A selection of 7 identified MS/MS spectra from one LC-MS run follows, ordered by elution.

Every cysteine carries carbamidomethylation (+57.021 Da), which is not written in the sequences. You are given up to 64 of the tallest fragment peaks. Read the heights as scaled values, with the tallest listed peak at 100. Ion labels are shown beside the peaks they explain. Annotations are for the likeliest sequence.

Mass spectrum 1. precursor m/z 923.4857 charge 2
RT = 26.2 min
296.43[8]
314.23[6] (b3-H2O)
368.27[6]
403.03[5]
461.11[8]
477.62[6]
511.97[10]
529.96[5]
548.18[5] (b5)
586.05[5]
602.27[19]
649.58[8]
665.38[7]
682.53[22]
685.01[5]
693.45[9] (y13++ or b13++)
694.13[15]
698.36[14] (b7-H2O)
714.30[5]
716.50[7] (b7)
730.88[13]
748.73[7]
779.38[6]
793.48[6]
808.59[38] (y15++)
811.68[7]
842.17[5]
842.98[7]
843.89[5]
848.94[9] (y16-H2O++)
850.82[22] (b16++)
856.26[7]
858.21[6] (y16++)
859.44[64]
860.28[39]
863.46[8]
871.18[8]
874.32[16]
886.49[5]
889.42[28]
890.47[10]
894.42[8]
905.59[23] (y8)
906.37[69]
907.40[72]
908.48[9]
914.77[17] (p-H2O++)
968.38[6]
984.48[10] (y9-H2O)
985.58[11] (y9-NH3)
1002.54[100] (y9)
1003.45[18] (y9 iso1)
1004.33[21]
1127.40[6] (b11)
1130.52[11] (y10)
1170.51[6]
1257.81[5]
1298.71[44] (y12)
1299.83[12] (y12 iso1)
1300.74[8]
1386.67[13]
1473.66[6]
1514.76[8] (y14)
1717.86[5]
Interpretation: MVTESPAKPSVEEASRK - 99%
Mods: none
Calculated mass: 1844.9302 Da
Error: +14.4 ppm
Order not fixed by the main ion series: E4-S5, P6-A7, S10-V11, E12-R16

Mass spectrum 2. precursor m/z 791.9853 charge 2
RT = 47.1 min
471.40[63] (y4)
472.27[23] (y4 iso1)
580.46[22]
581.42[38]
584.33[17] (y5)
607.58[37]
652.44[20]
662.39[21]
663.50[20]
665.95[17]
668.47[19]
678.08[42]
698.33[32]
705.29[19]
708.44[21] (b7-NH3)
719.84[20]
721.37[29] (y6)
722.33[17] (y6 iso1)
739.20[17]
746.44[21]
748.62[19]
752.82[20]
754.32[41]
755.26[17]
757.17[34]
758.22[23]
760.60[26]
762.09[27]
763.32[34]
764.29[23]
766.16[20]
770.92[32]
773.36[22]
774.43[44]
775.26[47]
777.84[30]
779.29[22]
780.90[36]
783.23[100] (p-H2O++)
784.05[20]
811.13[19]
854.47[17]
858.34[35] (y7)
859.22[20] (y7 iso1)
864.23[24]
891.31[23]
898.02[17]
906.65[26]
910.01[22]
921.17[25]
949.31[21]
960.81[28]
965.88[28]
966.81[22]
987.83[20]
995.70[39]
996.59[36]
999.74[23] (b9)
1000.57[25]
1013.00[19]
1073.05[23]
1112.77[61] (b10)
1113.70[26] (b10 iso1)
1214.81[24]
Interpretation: VGQTLLLHHLPNLK - 90%
Mods: none
Calculated mass: 1581.9355 Da
Error: +13.0 ppm
Order not fixed by the main ion series: V1-L7, P11-K14

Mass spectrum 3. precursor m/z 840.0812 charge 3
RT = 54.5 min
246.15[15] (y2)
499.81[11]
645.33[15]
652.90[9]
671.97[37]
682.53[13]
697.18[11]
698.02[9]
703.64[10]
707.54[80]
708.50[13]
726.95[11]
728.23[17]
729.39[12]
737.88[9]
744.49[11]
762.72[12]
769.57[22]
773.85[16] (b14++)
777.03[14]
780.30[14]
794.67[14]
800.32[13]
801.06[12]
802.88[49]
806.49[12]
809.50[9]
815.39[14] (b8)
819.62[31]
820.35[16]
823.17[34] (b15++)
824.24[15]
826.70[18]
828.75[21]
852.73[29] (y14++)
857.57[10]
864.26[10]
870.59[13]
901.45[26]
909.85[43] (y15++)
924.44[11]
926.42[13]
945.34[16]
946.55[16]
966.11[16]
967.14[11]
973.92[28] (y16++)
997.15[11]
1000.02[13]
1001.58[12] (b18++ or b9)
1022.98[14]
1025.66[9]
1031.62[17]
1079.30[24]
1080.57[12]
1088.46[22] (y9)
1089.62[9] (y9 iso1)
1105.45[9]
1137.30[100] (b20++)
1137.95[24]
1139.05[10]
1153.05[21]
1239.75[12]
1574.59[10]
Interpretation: TLENGGKDWFNPADVEVERDAR - 90%
Mods: none
Calculated mass: 2517.1884 Da
Error: +13.2 ppm
Order not fixed by the main ion series: T1-G6, W9-A13, E16-D20, A21-R22

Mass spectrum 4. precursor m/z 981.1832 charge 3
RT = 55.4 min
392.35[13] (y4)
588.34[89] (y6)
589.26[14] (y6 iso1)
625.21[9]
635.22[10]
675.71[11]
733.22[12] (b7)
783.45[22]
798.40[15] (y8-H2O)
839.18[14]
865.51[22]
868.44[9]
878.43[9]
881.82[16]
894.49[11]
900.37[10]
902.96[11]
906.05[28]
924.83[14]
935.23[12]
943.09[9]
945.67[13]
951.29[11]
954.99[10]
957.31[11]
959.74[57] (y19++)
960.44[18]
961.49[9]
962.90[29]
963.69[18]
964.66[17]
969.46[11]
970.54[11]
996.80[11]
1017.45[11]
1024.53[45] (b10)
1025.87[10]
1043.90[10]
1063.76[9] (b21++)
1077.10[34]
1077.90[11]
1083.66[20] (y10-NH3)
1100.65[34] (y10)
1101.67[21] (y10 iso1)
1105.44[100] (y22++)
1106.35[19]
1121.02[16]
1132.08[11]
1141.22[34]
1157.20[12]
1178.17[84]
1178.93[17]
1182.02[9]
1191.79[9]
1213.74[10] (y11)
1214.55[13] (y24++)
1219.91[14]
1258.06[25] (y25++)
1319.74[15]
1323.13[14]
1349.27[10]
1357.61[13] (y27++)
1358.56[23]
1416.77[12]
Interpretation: VQAESFAGPHPAGLAGTHIHFLDPVSASK - 90%
Mods: none
Calculated mass: 2940.4882 Da
Error: +13.4 ppm
Order not fixed by the main ion series: V1-Q2, A3-E4, F6-A7, G8-H10, P11-H18, H20-F21, L22-D23, P24-V25, S26-K29

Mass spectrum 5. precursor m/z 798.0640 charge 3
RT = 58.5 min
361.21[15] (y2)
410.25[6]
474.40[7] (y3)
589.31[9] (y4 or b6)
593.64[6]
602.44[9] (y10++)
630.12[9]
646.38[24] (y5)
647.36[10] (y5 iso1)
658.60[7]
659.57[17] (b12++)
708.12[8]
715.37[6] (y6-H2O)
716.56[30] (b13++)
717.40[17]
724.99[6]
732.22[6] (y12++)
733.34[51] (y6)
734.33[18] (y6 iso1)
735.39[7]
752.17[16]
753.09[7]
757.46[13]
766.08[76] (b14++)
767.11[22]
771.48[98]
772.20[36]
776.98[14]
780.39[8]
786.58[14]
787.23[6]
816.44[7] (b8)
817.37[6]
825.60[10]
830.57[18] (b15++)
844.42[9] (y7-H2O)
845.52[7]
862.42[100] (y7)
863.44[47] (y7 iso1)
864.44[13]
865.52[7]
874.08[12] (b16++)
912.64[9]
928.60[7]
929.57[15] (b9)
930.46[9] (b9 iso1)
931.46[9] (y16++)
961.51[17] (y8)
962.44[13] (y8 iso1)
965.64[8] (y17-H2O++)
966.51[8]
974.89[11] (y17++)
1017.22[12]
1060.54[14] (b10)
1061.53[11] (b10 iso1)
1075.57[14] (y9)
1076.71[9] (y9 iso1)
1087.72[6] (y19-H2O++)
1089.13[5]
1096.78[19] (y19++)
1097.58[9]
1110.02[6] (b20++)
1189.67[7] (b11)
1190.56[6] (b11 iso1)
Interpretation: VTDESGKVLMEQNVESGDIWR - 99%
Mods: none
Calculated mass: 2391.1376 Da
Error: +13.6 ppm
Order not fixed by the main ion series: V1-T2, D3-E4, G6-V8, G17-D18

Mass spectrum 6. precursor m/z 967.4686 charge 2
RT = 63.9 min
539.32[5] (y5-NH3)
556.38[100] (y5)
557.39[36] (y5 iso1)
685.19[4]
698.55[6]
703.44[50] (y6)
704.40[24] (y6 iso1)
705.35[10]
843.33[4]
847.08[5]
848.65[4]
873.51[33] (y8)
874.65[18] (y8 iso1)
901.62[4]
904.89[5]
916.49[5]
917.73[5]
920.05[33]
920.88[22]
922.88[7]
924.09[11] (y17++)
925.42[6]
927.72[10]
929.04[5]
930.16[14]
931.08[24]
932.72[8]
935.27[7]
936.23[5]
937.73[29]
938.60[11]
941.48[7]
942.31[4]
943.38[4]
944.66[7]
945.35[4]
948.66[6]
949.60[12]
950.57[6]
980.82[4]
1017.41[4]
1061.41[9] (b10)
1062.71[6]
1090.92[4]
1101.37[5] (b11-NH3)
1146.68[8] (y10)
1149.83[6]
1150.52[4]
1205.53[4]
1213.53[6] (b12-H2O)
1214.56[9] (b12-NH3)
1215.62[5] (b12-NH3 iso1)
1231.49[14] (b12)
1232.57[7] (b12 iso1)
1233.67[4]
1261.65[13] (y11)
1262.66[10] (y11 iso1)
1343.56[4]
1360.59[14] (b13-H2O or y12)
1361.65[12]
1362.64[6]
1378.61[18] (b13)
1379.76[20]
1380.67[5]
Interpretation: SEENGGVDCIGLFPGQVR - 90%
Mods: only the fixed ones
Calculated mass: 1932.9000 Da
Error: +11.7 ppm
Order not fixed by the main ion series: E2-V7, C9-I10, G11-L12, P14-R18

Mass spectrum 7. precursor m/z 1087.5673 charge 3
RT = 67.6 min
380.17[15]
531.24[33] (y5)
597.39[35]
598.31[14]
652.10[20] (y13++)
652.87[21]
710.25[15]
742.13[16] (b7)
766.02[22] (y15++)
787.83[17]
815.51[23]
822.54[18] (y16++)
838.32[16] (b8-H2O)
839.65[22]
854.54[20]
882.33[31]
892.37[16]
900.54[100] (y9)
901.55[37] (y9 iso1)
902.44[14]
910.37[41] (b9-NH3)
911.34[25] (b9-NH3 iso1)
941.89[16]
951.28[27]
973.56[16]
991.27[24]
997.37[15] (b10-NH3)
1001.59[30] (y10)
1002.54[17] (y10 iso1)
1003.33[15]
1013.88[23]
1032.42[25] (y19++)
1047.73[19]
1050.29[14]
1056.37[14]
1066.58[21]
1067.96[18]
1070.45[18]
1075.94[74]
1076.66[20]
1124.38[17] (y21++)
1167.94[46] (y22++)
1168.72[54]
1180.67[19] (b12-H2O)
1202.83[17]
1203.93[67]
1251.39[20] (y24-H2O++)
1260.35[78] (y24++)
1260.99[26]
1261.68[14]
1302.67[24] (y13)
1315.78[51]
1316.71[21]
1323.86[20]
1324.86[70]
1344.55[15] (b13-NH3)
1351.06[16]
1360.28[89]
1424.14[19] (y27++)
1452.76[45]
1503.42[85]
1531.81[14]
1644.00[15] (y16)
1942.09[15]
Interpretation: QQTGQAQNASALYQQLLDTSLTPSGKPDTAK - 90%
Mods: none
Calculated mass: 3259.6321 Da
Error: +14.7 ppm
Order not fixed by the main ion series: Q1-G4, Q5-Q7, N8-A9, A11-L12, Y13-Q15, L17-D18, T19-L21, P23-K26, P27-K31

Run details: The sample: organism: Azotobacter chroococcum; strain: NCIMB 8003; material: cells. The protein sample was treated with trypsin for digestion. MS instrument: Orbitrap Fusion | fragmentation: CID. Fragment masses are of low resolution, good to about 0.5 m/z.